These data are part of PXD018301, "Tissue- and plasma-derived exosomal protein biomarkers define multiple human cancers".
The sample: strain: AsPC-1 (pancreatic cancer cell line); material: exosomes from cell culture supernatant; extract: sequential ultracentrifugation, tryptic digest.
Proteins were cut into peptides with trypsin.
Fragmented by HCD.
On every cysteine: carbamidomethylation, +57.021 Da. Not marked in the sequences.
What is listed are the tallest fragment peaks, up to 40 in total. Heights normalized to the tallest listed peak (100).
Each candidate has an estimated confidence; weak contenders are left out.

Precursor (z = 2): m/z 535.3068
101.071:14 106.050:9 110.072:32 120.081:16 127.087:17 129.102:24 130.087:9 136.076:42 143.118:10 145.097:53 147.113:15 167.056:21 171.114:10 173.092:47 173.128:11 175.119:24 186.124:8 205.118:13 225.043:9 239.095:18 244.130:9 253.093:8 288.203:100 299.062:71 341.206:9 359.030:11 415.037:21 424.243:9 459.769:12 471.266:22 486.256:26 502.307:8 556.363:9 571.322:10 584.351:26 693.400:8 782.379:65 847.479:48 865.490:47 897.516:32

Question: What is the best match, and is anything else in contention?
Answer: TAAARLPPSVS
Certainty: 99%

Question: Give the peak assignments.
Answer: y1 106.05, y2 205.12, y5 486.26, y9 897.52, b2 173.09, b3 244.13, b5 471.27, b6 584.35, b7^2+ 341.21, b9 865.49, b9-H2O 847.48, b9-H2O^2+ 424.24, a2 145.10

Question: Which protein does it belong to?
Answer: Multivesicular body subunit 12A (MVB12A, Q96EY5, Homo sapiens), residues 263 to 273; the same sequence is also encoded elsewhere (other genes: 1).

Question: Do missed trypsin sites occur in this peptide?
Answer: 1 missed, following R5.